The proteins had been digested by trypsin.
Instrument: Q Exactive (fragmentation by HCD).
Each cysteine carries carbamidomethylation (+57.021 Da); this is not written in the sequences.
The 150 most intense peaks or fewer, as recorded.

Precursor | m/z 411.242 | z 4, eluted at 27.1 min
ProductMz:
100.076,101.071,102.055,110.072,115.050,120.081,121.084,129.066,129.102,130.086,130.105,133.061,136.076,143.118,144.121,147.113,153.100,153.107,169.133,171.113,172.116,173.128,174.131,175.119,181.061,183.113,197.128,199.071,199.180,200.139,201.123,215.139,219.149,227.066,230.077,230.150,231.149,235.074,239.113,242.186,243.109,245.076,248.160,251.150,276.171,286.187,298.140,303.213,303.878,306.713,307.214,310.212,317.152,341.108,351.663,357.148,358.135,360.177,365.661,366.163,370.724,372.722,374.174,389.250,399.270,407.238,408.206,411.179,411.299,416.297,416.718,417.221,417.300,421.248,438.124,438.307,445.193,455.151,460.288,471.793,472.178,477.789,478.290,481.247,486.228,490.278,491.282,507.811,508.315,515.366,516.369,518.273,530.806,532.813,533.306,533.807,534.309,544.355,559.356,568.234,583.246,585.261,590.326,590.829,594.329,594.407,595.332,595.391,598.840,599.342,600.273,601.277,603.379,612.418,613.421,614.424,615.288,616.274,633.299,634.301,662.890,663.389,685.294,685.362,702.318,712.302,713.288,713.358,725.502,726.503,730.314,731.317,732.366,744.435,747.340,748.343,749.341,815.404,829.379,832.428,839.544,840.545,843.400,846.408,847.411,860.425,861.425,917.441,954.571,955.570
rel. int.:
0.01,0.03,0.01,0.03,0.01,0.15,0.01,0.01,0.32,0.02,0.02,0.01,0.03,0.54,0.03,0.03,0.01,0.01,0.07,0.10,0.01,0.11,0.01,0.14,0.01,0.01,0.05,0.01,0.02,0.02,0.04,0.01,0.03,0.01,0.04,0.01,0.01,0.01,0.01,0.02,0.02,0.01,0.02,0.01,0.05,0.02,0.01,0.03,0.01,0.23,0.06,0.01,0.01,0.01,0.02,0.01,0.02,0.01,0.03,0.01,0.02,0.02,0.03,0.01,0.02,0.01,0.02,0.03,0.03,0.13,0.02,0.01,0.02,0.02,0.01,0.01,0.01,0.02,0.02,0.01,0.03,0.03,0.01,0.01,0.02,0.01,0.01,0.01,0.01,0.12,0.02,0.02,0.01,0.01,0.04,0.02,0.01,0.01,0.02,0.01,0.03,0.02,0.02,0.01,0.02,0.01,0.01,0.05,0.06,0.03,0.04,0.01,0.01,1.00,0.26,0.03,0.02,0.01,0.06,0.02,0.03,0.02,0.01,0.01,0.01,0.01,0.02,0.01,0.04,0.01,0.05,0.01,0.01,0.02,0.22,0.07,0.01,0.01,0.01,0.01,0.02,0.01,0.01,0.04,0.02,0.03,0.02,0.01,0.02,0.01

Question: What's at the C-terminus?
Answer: Arginine [R].

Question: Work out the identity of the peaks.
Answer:
- y1, 175.119
- y2, 303.213
- y3, 416.297
- y4, 515.366
- y5, 612.418
- y5²⁺, 306.713
- y6, 725.502
- y7, 839.544
- y8, 954.571
- y8²⁺, 477.789
- y11²⁺, 598.840
- y12²⁺, 662.890
- y13³⁺, 491.282
- b2, 171.113
- b9, 917.441
- y2-NH3, 286.187
- y3-NH3, 399.270
- y3-NH3²⁺, 200.139
- y5-NH3, 595.391
- y9-H2O²⁺, 532.813
- y9-NH3²⁺, 533.306
- y11-NH3²⁺, 590.326
- b2-H2O, 153.100
- a2, 143.118
- int. GG, 115.050
- int. PV-CO, 169.133
- int. PV, 197.128
- int. DN, 230.077
- int. LK, 242.186
- int. GGQ, 243.109
- int. FK, 276.171
- int. IPV, 310.212
- int. QDN, 358.135
- int. PVLK, 438.307
- imm. Q, 101.071
- imm. F, 120.081
- imm. F isotope, 121.084
- a2 isotope, 144.121
- b2 isotope, 172.116
- y5²⁺ isotope, 307.214
- y3 isotope, 417.300
- y8²⁺ isotope, 478.290
- y4 isotope, 516.369
- y9-NH3²⁺ isotope, 533.807
- y9-NH3²⁺ 2nd isotope, 534.309
- y11-NH3²⁺ isotope, 590.829
- y11²⁺ isotope, 599.342
- y5 isotope, 613.421
- y5 2nd isotope, 614.424
- y12²⁺ isotope, 663.389
- y6 isotope, 726.503
- y7 isotope, 840.545
- y8 isotope, 955.570

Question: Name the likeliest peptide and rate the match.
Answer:
- AVFKGGQDNIPVLKR (prob. 99%)

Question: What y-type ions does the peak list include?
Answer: y1, y2, y3, y4, y5, y6, y7, y8, y11, y12 and y13.